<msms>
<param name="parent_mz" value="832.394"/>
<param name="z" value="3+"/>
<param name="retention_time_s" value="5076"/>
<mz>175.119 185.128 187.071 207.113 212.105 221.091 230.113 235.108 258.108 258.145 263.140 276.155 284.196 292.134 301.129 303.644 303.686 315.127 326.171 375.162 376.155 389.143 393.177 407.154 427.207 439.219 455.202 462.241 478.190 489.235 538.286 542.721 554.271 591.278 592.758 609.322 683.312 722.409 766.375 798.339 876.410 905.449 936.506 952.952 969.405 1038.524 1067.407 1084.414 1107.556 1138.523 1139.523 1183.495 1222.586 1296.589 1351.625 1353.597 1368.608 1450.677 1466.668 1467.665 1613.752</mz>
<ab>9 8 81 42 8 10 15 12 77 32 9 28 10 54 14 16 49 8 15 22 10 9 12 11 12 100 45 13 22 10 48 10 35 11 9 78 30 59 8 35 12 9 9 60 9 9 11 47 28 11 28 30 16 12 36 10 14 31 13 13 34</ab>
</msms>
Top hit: ADAYGIPGHYVEDGNDVIAVYEK
P(correct): 99%
Modified residues: none
Molecular formula: C112H163N27O38
Matched intensity: 63%
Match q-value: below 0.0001
Protein match: Thiamine pyrophosphate-dependent dehydrogenase E1 component subunit alpha (IGS65_008290, A0AAX1K1M4)
Location: 205-227
Organism: Streptococcus mutans
Observed mass: 2494.160 Da
Order not fixed by the main ion series: A1-D2, Y4-G5, P7-H9, Y10-V11, G14-N15, D16-V17, E22-K23
Peak labels: int IA at 185.128, b2 at 187.071, int AY-CO at 207.113, int YG at 221.091, a3 at 230.113, int AY at 235.108, b3 at 258.108, y2-H2O at 258.145, int YV at 263.140, y2 at 276.155, int VIA at 284.196, int HY at 301.129, int DAYG at 407.154, y3 at 439.219, int PGHY at 455.202, b5 at 478.190, y4 at 538.286, int PGHYV at 554.271, b6 at 591.278, y5 at 609.322, int PGHYVE at 683.312, y6 at 722.409, y8 at 936.506, y17^2+ at 952.952, y10 at 1107.556, y11 at 1222.586, y12 at 1351.625, y14 at 1613.752

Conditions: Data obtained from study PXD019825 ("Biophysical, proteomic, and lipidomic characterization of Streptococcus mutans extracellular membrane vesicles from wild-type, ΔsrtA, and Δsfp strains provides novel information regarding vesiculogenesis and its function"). The biological material was derived from Streptococcus mutans serotype C. Experimental condition: material: cytoplasmic membrane; medium: Terleckyj defined medium; genotype: wild type. Digestion: trypsin. What were the spectra measured on? Q Exactive HF.